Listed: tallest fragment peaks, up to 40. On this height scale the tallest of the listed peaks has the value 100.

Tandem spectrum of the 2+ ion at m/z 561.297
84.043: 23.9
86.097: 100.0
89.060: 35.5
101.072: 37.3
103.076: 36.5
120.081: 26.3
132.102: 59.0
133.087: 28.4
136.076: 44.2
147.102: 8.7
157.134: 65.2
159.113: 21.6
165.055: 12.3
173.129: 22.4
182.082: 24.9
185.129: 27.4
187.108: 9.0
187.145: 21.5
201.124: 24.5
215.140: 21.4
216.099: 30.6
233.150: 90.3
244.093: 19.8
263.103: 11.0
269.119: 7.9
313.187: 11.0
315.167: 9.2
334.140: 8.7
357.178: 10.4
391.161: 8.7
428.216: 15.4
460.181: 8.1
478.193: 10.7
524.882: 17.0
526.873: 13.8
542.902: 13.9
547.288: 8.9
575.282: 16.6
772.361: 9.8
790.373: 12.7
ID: ALQDFSQVTL (almost certain, 99%)
Mods: none | Formula: C50H80N12O17 | Monoisotopic mass: 1120.5764 Da | Matched intensity: 66% | Cleavages seen: 7 of 9 | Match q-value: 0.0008
Fragment matches: {"immonium L/I": 86.097, "immonium Q": 101.072, "immonium F": 120.081, "y1": 132.102, "a2": 157.134, "internal-VT-CO": 173.129, "b2": 185.129, "internal-VT": 201.124, "y2-H2O": 215.140, "internal-SQ": 216.099, "y2": 233.150, "internal-QD": 244.093, "internal-DF": 263.103, "b3": 313.187, "internal-SQV": 315.167, "internal-LQD": 357.178, "internal-QDF": 391.161, "b4": 428.216, "internal-QDFS": 478.193, "a5": 547.288, "b5": 575.282, "b7-H2O": 772.361, "b7": 790.373}

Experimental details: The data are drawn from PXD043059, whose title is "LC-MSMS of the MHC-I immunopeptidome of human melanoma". Derived from Homo sapiens. No digest: the peptides were measured without adding a protease. The instrument in this experiment was orbitrap.